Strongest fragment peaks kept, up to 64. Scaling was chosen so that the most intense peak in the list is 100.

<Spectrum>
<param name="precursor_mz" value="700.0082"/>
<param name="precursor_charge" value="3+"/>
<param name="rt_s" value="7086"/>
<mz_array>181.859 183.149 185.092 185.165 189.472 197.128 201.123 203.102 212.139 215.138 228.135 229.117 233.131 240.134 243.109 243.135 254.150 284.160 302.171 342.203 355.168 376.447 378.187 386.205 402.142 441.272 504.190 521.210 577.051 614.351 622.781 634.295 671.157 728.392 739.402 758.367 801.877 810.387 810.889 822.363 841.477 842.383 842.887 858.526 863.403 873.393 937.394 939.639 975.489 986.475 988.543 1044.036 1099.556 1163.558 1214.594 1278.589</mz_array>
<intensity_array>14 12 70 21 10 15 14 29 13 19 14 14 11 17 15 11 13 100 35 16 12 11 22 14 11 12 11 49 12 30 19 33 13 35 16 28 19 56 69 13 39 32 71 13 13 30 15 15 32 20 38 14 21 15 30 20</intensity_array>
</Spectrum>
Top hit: TTVIPGNHDLIDLEEEM(ox)R
Confidence in the match: 0.90
Mods: oxidation on M17 | Elemental formula: C88H144N24O33S | Bonds covered: 7 of 17 | Protein match: Calcineurin-like phosphoesterase domain-containing protein (CT1595, Q8KC31) | Position in protein: 77-94 | Residues whose order the peaks leave open: P5-H8, L13-R18
Marked peaks:
y6	822.363
y7	937.394
y9	1163.558
y10	1278.589
y14(2+)	842.383
b2	203.102
b3	302.171
y6-64	758.367
y7-64	873.393
y8-64	986.475
y9-64	1099.556
y10-64	1214.594
y14-64(2+)	810.387
b2-18	185.092
b3-18	284.160
internal-DLI	342.203
internal-PGNHD	521.210
internal-PGNHDL	634.295
y14-64(2+)+i	810.889
Looks chimeric with: IGNGAFINPLEQK, charge 2, m/z 700.88; its peaks: y5 614.351, y6 728.392, y7 841.477, y8 988.543

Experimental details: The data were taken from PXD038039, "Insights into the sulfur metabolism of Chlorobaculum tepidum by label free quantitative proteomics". Sample: Chlorobaculum tepidum TLS. The sample: material: whole cell lysate; time: 40 hours post incubation. Protease: trypsin. Ions fragmented via HCD.